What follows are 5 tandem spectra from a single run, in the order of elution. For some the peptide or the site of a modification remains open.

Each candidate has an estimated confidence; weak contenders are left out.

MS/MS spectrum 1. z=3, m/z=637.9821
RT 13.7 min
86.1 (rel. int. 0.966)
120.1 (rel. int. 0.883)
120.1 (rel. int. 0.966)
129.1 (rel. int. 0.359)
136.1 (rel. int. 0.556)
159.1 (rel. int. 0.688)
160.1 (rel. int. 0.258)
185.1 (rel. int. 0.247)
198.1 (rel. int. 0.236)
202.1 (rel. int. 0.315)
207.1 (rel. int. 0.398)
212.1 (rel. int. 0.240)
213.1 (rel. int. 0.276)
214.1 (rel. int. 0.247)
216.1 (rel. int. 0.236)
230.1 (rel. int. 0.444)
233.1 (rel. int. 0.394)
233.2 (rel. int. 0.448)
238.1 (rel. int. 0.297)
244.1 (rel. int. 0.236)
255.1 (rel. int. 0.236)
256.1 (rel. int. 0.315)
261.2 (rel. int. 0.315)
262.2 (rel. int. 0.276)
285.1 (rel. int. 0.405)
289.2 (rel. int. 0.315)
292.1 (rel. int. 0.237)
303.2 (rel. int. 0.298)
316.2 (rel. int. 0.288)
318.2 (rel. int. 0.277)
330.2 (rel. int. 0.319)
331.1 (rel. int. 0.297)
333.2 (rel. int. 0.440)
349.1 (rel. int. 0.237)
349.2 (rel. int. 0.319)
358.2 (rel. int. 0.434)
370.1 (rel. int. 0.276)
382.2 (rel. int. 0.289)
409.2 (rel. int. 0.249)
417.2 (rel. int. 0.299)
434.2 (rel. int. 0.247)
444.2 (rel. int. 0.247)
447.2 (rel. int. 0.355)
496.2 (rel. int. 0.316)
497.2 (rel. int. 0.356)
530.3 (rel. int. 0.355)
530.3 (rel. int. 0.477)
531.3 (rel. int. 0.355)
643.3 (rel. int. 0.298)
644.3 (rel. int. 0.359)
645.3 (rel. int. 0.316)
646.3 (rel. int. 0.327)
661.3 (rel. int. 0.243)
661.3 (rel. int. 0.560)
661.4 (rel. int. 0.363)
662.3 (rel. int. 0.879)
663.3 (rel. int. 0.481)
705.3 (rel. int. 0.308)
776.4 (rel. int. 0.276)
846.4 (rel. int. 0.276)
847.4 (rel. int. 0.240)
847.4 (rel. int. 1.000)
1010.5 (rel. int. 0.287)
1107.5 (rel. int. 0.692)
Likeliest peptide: AFVRAC[Carbamidomethyl]EC[Carbamidomethyl]VIDFSLPK
How sure: medium
Runners-up: NSFLQDVPYWMLQNR via the M+1 peak - very low
Different peptides fit this precursor.
Assigned peaks under the best match:
y14++ 847.4
immonium L/I 86.1
immonium F 120.1
b11++ 661.3
y1-H2O 129.1
b6 705.3
b4++ 238.1
b3 318.2
y4 444.2
y2 244.1

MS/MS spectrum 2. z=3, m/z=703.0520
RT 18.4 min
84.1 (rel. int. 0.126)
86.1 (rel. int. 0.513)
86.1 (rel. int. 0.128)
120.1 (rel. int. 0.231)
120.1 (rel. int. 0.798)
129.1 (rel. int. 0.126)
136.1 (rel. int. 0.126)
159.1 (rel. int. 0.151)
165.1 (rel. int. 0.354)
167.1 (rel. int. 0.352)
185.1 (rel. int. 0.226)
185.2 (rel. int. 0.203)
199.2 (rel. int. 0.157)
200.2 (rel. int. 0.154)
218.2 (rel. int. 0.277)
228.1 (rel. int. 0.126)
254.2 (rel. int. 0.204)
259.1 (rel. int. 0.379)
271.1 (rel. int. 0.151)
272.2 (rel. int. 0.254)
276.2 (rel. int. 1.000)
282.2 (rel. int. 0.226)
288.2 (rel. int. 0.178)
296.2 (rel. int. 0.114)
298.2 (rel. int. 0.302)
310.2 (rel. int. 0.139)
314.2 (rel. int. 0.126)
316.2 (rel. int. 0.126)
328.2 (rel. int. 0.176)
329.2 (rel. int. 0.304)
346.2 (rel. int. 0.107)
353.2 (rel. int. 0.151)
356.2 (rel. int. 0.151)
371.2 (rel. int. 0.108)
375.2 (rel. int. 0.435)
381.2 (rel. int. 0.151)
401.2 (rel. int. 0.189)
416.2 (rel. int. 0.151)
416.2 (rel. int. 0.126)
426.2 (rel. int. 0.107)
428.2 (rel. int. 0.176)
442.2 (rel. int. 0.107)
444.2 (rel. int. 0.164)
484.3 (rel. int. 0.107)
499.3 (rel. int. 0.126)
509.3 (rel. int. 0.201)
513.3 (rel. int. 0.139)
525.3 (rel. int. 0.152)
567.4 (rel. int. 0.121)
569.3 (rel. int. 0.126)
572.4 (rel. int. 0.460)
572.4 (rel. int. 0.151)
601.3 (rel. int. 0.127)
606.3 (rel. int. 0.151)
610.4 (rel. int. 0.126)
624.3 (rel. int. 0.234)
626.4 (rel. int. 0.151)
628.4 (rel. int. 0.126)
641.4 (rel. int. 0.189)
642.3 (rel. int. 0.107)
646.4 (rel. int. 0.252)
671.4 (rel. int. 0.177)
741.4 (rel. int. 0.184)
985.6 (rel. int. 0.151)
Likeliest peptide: NGVIKNTSQFYDPKNIIR
How sure: very low
Runners-up: -
Assigned peaks:
immonium F 120.1
immonium L/I 86.1
b3-NH3 254.2
y3 401.2
y12++ 741.4
y2 288.2
b6 626.4
b3 271.1
immonium Y 136.1

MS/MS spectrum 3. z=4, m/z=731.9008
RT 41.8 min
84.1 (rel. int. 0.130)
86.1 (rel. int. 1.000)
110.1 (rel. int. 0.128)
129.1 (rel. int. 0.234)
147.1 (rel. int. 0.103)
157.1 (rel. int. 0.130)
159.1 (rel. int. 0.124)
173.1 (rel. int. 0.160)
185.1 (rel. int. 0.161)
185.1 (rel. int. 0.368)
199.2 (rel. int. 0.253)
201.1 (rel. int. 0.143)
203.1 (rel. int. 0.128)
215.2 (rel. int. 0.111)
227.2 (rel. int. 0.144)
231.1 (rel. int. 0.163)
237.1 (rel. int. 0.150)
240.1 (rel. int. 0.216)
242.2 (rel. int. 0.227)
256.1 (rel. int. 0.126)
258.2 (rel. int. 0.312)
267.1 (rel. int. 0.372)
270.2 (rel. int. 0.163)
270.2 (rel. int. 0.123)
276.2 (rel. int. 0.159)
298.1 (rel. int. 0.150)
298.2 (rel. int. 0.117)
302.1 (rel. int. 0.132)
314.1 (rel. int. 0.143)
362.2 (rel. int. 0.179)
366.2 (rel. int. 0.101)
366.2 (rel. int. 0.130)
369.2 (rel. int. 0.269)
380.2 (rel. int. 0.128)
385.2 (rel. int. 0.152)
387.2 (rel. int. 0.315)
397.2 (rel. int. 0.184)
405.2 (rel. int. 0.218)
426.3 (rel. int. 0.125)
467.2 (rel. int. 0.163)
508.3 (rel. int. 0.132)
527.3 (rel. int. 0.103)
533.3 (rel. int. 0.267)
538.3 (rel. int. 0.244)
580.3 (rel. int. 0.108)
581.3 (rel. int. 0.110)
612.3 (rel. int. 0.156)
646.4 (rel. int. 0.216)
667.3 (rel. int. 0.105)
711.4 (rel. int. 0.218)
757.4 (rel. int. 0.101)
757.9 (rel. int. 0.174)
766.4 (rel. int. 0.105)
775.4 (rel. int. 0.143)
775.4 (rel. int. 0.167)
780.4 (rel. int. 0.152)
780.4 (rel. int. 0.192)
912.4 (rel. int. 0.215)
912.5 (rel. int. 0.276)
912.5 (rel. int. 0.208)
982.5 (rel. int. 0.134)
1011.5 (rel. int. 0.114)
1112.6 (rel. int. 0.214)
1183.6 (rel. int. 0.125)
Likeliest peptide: ANGLVDFSKVLQNTTIGTLDLGSNATFK
How sure: fairly high
Runners-up: -
Assigned peaks:
immonium L/I 86.1
y10++ 533.3
y1-H2O 129.1
y2-H2O 276.2
y12++ 612.3
a3 215.2
y5 580.3
y6 667.3
y1 147.1

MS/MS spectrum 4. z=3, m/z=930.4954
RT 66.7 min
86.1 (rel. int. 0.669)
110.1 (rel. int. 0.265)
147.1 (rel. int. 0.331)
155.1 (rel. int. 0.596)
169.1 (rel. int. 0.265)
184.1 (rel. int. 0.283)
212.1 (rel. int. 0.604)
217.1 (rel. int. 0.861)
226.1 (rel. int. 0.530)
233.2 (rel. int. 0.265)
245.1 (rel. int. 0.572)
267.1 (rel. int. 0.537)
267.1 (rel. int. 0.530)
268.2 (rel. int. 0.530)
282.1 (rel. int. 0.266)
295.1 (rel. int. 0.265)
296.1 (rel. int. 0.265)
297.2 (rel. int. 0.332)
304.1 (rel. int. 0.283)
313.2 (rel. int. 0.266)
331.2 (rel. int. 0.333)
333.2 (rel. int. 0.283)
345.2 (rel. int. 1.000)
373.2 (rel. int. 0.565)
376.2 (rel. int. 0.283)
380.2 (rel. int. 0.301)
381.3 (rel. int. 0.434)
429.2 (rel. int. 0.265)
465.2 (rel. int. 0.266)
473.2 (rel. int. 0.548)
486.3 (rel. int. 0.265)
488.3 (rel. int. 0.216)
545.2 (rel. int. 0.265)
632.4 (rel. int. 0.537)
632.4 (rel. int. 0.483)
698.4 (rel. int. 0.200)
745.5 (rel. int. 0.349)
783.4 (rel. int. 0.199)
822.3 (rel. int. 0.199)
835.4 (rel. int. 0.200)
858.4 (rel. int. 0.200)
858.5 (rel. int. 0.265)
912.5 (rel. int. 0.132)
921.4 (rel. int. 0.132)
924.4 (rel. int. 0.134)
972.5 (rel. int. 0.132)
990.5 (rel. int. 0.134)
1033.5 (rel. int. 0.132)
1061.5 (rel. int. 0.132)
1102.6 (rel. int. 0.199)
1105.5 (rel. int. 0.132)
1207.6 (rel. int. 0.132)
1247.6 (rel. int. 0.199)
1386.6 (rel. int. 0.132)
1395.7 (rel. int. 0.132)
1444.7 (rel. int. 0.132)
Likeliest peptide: MLNVESAALKSLEDSKQSIVDEAALK
How sure: medium
Runners-up: DEIKSM[Oxidation]VLEQLEEELEAQKSALIK - very low
Different peptides fit this precursor.
Assigned peaks under the best match:
a2 217.1
immonium L/I 86.1
b2 245.1
y7++ or b7++ 373.2
y9++ 473.2
y7 745.5
y3 or a3 331.2
y1 147.1
y3-H2O 313.2
b9++ 465.2
y8 858.5
y21++ 1102.6
b9-NH3 912.5
b13 or y13-NH3 1386.6

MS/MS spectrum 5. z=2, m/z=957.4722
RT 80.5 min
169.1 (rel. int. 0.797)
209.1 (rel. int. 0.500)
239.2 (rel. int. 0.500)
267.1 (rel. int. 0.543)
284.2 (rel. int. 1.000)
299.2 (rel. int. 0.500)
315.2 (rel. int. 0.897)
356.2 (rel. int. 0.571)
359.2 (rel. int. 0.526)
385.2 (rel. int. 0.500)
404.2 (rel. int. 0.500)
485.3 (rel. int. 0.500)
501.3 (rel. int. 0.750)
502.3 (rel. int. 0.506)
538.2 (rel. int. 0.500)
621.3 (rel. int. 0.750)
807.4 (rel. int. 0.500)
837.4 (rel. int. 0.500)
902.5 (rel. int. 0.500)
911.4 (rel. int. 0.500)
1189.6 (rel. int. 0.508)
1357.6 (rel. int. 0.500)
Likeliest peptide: EQGLEIQLTHHNETHK
How sure: fairly high
Runners-up: -
Assigned peaks:
y2 284.2
b3 315.2
y2-NH3 267.1
y3 385.2
y7 902.5
b8 911.4
y11 1357.6

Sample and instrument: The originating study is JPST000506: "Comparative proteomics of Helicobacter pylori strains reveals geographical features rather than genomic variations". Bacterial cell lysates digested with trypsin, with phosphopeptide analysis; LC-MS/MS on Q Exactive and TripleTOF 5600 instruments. Sample conditions: organism: Helicobacter pylori. The proteins were cleaved with trypsin. Fragment m/z values are accurate only to about 0.5.